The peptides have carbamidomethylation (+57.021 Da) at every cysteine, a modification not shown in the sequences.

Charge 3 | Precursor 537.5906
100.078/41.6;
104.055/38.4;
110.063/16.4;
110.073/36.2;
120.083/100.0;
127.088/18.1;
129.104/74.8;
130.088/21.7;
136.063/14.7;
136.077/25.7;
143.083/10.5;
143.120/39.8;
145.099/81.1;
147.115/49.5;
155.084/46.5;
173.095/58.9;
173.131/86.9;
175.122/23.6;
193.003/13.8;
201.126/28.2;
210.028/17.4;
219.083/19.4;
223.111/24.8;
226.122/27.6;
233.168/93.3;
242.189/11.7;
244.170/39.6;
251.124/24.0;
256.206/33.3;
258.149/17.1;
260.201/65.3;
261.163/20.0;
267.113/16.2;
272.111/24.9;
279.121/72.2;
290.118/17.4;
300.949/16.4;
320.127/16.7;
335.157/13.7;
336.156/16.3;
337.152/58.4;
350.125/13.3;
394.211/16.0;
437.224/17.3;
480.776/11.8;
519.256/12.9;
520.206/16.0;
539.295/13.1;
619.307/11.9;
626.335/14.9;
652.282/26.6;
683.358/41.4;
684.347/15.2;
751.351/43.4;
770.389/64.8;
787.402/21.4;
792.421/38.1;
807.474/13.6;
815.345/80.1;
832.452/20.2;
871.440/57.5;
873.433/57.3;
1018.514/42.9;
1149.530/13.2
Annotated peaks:
147.115,y1
244.170,y2
626.335,y6
683.358,y7
770.389,y8
871.440,y9
1018.514,y10
173.095,b2
129.104,y1-18
130.088,y1-17
155.084,b2-18
226.122,b3-18
145.099,a2
350.125,int. SMM
104.055,immonium M
110.073,immonium H
120.083,immonium F
Hits: {"ATASMMFTSGSTGHPK": "99%"}
Chemical formula: C67H107N19O23S2 | Matched intensity: 38% | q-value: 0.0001 | Protein's organism: Brochothrix thermosphacta | Order not fixed by the main ion series: A1-T2, A3-M6, S11-H14

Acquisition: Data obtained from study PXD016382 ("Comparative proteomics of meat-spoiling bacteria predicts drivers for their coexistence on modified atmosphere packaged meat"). Recorded for this sample: material: bacterial cells; medium: meat simulation medium; time: exponential growth phase. The digestion used trypsin. The measurements used Q Exactive HF-X as the mass spectrometer and HCD for fragmentation.